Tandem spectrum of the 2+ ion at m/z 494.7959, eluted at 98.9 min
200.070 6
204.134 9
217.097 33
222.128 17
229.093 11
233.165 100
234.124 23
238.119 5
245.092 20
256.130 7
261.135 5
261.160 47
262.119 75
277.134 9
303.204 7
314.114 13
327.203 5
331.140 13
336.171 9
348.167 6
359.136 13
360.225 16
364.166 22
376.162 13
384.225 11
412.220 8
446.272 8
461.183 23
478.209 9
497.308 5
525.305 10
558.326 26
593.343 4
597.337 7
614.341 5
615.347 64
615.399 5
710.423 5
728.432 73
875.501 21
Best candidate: IFLGPTGVGK (near certain)
Modifications: none
Precursor error: +2.0 ppm
Explained intensity: 51%
Cleavages seen: 7 of 9
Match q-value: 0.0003
Observed mass: 987.577 Da
Peak assignments: 204.13 -> y2, 233.17 -> a2, 238.12 -> int. GPT-H2O, 256.13 -> int. GPT, 261.16 -> b2, 303.20 -> y3, 360.23 -> y4, 412.22 -> int. PTGVG, 558.33 -> y6, 597.34 -> y7-H2O, 615.35 -> y7, 710.42 -> y8-H2O, 728.43 -> y8, 875.50 -> y9

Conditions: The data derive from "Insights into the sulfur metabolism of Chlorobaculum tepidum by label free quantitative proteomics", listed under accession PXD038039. Sample species: Chlorobaculum tepidum TLS. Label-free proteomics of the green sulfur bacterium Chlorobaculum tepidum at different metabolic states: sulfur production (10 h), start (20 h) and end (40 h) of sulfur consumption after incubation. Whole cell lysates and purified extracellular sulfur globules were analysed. Experimental condition: material: whole cell lysate; time: 20 hours post incubation. Protein digestion was performed with trypsin. Fragmentation was done with HCD.